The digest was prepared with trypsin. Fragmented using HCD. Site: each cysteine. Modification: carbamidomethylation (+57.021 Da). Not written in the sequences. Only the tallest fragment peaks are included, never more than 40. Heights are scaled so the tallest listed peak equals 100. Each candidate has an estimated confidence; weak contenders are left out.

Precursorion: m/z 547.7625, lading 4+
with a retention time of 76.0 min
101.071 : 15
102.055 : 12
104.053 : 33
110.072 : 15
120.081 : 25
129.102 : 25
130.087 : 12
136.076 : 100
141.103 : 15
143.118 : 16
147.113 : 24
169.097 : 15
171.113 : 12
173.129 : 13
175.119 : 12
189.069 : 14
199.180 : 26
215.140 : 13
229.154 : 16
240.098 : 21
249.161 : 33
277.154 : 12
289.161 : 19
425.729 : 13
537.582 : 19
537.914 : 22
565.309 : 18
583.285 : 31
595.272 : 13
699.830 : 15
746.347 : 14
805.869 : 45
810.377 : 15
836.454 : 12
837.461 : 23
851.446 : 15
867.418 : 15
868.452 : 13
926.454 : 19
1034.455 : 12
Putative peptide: MGLYLPDGGHLSHGYATENR
Match probability: 90%
Other candidates: nothing close
Elemental formula: C95H142N28O30S | Precursor mass error: +1.9 ppm | Intensity explained: 40% | Bond coverage: 6 of 19 | Measured neutral mass: 2187.021 Da
Ion assignments: 102.055 is imm E; 104.053 is imm M; 110.072 is imm H; 136.076 is imm Y; 175.119 is y1; 189.069 is b2; 289.161 is y2; 537.582 is y15+++; 537.914 is y15+++ isotope; 699.830 is y13++; 805.869 is y15++; 810.377 is y7